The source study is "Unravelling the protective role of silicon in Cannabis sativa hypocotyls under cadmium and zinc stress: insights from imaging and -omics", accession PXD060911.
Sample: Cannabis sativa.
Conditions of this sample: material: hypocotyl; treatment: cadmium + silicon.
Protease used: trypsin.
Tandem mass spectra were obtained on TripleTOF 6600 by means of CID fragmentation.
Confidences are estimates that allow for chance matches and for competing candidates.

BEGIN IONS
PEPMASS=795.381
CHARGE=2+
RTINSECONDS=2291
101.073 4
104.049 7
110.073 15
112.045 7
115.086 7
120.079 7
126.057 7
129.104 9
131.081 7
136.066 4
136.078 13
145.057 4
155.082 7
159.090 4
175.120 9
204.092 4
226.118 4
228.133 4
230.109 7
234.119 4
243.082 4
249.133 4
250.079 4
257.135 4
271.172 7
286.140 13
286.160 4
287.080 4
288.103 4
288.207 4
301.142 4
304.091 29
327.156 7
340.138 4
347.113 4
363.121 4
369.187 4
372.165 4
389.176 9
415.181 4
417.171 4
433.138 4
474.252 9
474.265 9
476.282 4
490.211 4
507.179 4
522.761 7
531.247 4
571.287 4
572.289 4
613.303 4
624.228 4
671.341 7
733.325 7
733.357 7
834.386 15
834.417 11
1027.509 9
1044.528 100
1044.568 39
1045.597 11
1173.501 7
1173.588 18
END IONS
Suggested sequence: MGDIEPLTGSDGEIR
Probability: 99%
Modifications: none | Theoretical neutral mass: 1588.7403 Da | Explained intensity: 44% | Cleavages seen: 10 of 14 | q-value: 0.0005 | Order not shown by the fragments: M1-D3, G9-D11
Peak identities: y1+ at 175.120; y2+ at 288.207; y4+ at 474.265; y7+ at 733.357; y8+ at 834.386; y9++ at 474.252; y10+ at 1044.528; y10++ at 522.761; y11+ at 1173.588; b3+ at 304.091; b12+ at 1173.501; y2-NH3+ at 271.172; y5-H2O+ at 571.287; y10-NH3+ at 1027.509; int. GDI at 286.140; int. GDIE at 415.181